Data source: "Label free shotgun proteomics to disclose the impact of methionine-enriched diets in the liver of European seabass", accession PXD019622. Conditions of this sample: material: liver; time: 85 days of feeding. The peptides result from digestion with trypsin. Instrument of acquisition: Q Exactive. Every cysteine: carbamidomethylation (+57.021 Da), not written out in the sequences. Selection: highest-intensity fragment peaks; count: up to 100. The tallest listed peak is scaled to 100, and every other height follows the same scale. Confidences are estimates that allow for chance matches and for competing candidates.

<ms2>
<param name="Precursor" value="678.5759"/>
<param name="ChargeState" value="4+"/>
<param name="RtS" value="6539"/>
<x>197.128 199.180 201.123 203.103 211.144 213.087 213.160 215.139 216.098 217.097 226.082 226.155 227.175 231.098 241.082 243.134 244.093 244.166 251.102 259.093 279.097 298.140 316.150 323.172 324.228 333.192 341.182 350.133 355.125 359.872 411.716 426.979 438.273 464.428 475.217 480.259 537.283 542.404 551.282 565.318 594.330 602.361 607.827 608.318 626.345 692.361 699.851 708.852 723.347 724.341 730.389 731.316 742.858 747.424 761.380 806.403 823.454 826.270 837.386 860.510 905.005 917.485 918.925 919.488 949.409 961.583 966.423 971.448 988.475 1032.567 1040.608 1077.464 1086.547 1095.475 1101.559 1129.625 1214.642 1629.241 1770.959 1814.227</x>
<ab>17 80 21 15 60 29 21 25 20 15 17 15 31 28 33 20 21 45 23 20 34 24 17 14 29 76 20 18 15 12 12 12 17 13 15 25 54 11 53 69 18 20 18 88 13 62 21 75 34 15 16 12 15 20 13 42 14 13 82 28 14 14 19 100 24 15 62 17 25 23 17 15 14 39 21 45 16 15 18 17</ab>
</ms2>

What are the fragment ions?
y2 +WK (333.192), y3 +F (480.259), y4 +G (537.283), y5 +A (608.318), y6 +D (723.347), y7 +N (837.386), y8 +E (966.423), y9 +E (1095.475), b2 +KP (226.155), b3 +D (341.182), b6 +KFN (730.389), b8 +EE (988.475), b9 +L (1101.559), b9 2+ (551.282), b10 +L (1214.642), b10 2+ (607.827), b12 2+ +SD (708.852), y8-NH3 (949.409), y9-H2O (1077.464), b3-H2O (323.172), b8-NH3 (971.448), b12-H2O 2+ (699.851), int(DAG) (244.093), int(LSD-H2O) (298.140), int(LSD) (316.150)

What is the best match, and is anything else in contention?
KPDKFNEELLSDVTEENDAGFWK
Reliability: almost certain

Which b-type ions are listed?
b2, b3, b6, b8, b9, b10 and b12.